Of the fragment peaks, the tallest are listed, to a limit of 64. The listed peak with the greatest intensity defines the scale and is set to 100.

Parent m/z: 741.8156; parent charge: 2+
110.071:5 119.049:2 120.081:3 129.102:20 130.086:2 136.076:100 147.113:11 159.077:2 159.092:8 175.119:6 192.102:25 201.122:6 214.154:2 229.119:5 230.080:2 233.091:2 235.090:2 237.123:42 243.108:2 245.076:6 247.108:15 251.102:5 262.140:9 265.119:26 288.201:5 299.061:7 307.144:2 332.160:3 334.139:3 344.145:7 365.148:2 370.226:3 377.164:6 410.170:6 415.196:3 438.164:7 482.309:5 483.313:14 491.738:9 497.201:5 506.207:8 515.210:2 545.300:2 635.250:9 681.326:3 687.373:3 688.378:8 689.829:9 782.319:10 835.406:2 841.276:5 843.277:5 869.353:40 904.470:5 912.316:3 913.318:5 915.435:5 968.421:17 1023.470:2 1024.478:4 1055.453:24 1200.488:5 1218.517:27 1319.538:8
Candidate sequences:
- YTYSVSFEEDDK (prob. 0.99)
Explained intensity: 65%; Bond coverage: 10 of 11; Neutral mass: 1481.617 Da; Residues whose order the peaks leave open: Y1-T2
Peak assignments: 147.113: y1 +K, 262.140: y2 +D, 377.164: y3 +D, 506.207: y4 +E, 635.250: y5 +E, 782.319: y6 +F, 869.353: y7 +S, 968.421: y8 +V, 1055.453: y9 +S, 1218.517: y10 +Y, 265.119: b2 +YT, 515.210: b4 +YS, 129.102: y1-H2O, 130.086: y1-NH3, 247.108: b2-H2O, 410.170: b3-H2O, 497.201: b4-H2O, 237.123: a2, 233.091: int YS-H2O, 245.076: int ED, 251.102: int YS, 120.081: F immonium, 136.076: Y immonium

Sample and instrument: The sample comes from Homo sapiens. Sample conditions: run type: fraction series; strain: Hep3B; material: cells; health: hepatocellular carcinoma; method: Q Exactive, data-dependent LC-MS/MS; fraction: fraction 19. The experiment used HCD for fragmentation.